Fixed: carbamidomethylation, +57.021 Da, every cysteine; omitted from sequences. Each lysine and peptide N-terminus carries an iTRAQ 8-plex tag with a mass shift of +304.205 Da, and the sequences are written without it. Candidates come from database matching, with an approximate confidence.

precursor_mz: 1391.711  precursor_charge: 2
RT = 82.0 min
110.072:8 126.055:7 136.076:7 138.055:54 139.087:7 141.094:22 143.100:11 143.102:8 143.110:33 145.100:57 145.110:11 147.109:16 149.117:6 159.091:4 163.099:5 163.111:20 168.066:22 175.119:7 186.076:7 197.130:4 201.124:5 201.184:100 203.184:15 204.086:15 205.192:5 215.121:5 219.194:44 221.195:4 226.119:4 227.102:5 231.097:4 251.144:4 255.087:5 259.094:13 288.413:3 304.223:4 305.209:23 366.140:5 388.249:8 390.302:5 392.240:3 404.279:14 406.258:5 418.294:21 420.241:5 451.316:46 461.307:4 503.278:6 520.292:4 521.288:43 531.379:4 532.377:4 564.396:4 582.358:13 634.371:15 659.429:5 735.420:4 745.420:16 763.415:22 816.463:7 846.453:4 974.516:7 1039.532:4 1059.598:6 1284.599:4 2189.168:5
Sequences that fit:
- TDLEM[Oxidation]QIESLNEELAYMK via the M+1 peak (90%)
Theoretical neutral mass: 2780.4074 Da
Bond coverage: 8 of 17
Observed mass: 2781.407 Da (M+1 peak)
Peak labels: 136.076 Imm-Y | 406.258 b1 | 451.316 y1 | 503.278 b2-H2O | 521.288 b2 | 582.358 y2 | 634.371 b3 | 735.420 a4 | 745.420 y3 | 763.415 b4 | 816.463 y4 | 846.453 b5-CH4SO | 974.516 b6-CH4SO

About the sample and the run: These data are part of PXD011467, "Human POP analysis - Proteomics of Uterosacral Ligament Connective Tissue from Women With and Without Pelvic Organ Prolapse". The sample under study is from Homo sapiens. The sample: material: uterosacral ligament connective tissue. Digested with trypsin. The experiment used Q Exactive as its mass spectrometer.